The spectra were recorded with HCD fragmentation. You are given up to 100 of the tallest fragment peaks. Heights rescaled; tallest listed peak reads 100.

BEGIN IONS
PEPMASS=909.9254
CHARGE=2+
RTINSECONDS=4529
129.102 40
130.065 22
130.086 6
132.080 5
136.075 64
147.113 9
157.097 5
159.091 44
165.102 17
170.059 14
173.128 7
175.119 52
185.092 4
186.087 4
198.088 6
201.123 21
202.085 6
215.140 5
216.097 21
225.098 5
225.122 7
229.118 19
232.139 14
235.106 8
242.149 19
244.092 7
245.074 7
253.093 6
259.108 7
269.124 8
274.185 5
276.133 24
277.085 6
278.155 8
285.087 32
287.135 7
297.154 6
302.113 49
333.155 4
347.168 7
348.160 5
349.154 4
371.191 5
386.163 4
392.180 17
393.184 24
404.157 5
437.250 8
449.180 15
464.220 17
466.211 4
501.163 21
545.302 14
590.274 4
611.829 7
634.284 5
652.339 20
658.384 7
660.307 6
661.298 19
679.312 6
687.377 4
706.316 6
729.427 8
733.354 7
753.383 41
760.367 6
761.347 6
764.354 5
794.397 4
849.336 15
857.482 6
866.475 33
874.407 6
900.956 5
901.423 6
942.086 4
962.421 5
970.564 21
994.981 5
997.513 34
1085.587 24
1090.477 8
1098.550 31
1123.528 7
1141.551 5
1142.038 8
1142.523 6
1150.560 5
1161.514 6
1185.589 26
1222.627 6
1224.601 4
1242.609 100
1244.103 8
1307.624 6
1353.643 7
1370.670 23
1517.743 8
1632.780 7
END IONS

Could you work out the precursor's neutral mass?
1817.836 Da, i.e. (m/z − 1.00728) × 2.

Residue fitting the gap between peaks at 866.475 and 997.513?
The difference is 131.038, which corresponds to methionine (M), residue mass 131.040.

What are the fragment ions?
175.119,y1 +R
274.185,y2 +V
437.250,y3 +Y
652.339,y5 +SQ
753.383,y6 +T
866.475,y7 +L
997.513,y8 +M
1098.550,y9 +T
1185.589,y10 +S
1242.609,y11 +G
1370.670,y12 +Q
1517.743,y13 +F
1632.780,y14 +D
302.113,b2 +WD
449.180,b3 +F
1224.601,y11-H2O
1353.643,y12-NH3
901.423,p-NH3^2
186.087,internal QG
198.088,internal SQ-H2O
215.140,internal LT
216.097,internal SQ
276.133,internal FQ
333.155,internal FQG
136.075,immonium Y
159.091,immonium W

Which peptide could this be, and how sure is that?
WDFQGSTMLTSQYVR
Conf.: 0.99